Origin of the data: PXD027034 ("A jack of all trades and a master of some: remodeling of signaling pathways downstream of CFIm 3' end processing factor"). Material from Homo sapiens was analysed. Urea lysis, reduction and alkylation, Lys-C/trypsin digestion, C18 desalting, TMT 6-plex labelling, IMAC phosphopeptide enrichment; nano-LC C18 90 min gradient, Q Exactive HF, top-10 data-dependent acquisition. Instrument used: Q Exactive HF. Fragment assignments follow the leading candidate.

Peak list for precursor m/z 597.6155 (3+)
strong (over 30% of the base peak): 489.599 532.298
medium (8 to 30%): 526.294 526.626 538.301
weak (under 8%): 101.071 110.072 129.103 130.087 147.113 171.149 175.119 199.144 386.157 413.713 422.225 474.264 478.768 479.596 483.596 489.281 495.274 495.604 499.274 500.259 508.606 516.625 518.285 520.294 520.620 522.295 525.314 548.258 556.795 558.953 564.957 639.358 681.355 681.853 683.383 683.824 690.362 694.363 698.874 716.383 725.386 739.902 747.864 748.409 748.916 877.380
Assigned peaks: no assignments
Proposed peptides: no confident match
Observed mass: 1789.825 Da